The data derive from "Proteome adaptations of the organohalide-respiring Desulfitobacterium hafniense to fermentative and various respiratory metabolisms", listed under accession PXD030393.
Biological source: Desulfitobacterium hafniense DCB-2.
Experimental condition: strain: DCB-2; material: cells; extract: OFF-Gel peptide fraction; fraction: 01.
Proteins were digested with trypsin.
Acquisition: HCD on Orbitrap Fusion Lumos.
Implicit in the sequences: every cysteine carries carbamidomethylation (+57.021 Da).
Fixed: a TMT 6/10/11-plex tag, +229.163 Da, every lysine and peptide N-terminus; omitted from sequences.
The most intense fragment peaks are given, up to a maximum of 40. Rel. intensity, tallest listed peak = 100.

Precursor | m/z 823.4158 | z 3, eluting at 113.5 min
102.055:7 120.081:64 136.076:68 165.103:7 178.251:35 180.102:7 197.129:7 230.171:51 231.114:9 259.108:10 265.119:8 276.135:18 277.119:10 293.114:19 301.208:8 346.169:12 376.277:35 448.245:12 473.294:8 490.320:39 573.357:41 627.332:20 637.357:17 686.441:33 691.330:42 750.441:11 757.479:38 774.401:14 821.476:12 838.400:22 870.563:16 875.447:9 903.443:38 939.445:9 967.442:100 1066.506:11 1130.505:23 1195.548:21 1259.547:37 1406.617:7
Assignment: AM(+15.99)QDFEYEFQLALM(+15.99)NK (confidence 99%)
Mods: oxidation on M2 and oxidation on M14; Chemical formula: C105[13C]8H172N22[15N]2O33S2; Precursor error: +3.5 ppm; Backbone bonds with an ion: 13 of 15; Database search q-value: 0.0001
Ion assignments: 102.055: imm E | 120.081: imm F | 136.076: imm Y | 230.171: cleaved tag | 259.108: int FE-H2O | 265.119: int EY-CO | 276.135: int FQ | 277.119: int FE | 293.114: int EY | 301.208: b1 | 376.277: y1 | 448.245: b2 | 473.294: y2-NH3 | 490.320: y2 | 573.357: y3-CH4SO | 627.332: b4-CH4SO | 637.357: y3 | 686.441: y4-CH4SO | 691.330: b4 | 750.441: y4 | 757.479: y5-CH4SO | 774.401: b5-CH4SO | 821.476: y5 | 838.400: b5 | 870.563: y6-CH4SO | 903.443: b6-CH4SO | 939.445: a6 | 967.442: b6 | 1066.506: b7-CH4SO | 1130.505: b7 | 1195.548: b8-CH4SO | 1259.547: b8 | 1406.617: b9